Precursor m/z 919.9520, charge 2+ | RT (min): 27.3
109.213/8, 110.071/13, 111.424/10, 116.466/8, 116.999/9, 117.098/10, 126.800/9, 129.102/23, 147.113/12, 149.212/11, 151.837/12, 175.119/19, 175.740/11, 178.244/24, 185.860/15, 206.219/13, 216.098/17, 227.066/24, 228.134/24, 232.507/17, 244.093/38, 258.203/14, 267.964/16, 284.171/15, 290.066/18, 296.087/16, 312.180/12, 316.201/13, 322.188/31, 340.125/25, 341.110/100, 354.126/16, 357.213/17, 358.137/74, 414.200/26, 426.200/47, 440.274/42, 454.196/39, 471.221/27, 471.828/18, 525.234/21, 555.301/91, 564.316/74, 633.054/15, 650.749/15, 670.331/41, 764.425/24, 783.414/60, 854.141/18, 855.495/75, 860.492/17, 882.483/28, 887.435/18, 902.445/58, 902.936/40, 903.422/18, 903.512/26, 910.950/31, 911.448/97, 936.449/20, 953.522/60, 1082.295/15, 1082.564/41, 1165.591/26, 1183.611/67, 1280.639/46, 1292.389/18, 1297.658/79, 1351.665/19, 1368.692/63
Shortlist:
* QDNLANTEAVLDDRHK (0.99)
PTMs: none
Theoretical neutral mass: 1837.8919 Da
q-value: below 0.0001
Precursor neutral mass: 1837.889 Da
Order not shown by the fragments: Q1-D2
Peak assignments: 110.071 -> Imm-H | 129.102 -> y1-H2O | 147.113 -> y1 | 216.098 -> a2 | 227.066 -> b2-NH3 | 228.134 -> NL internal | 244.093 -> b2 | 284.171 -> y2 | 340.125 -> b3-H2O | 341.110 -> b3-NH3 | 358.137 -> b3 | 414.200 -> DNLA internal | 440.274 -> y3 | 454.196 -> b4-NH3 | 471.221 -> b4 | 525.234 -> b5-NH3 | 555.301 -> y4 | 670.331 -> y5 | 783.414 -> y6 | 882.483 -> y7 | 910.950 -> precursor-H2O^2 | 911.448 -> precursor-NH3^2 | 953.522 -> y8 | 1082.564 -> y9 | 1165.591 -> y10-H2O | 1183.611 -> y10 | 1280.639 -> y11-NH3 | 1297.658 -> y11 | 1351.665 -> y12-NH3 | 1368.692 -> y12

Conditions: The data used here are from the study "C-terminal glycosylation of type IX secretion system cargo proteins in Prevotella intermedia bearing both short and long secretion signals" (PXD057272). The origin of the sample is Prevotella intermedia ATCC 25611 = DSM 20706. Proteolytic enzyme: trypsin. MS used: Orbitrap Fusion Lumos.